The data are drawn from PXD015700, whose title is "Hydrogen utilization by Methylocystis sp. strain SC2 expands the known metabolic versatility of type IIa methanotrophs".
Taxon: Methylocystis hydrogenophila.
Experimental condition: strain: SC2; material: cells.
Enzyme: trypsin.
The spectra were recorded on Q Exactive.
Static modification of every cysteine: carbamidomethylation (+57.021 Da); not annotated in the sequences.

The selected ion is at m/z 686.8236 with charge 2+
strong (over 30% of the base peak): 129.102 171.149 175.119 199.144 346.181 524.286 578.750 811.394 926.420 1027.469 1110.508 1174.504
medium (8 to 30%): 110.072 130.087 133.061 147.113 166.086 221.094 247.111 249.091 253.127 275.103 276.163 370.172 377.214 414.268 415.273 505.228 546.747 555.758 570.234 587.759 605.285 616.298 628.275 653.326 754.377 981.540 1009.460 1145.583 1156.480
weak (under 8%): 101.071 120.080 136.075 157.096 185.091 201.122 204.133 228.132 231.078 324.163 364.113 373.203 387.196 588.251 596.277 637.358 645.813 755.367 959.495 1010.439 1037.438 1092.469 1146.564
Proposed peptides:
1) VVM(ox)TDGTEFTTR (very high)
Mods: oxidation on M3 | Explained intensity: 68% | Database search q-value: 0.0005 | Stretches of unproven order: none
Identified fragments: 120.080 [imm(F)]; 171.149 [a2]; 175.119 [y1]; 199.144 [b2]; 221.094 [internal-M(ox)T-CO]; 231.078 [internal-M(ox)T-H2O]; 247.111 [internal-VM(ox)]; 249.091 [internal-M(ox)T]; 276.163 [y2]; 346.181 [b3]; 377.214 [y3]; 505.228 [y9-H2O++]; 524.286 [y4]; 555.758 [y10-CH4SO++]; 578.750 [y10-H2O++]; 587.759 [y10++]; 653.326 [y5]; 754.377 [y6]; 811.394 [y7]; 926.420 [y8]; 1009.460 [y9-H2O]; 1010.439 [y9-NH3]; 1027.469 [y9]; 1110.508 [y10-CH4SO]; 1174.504 [y10]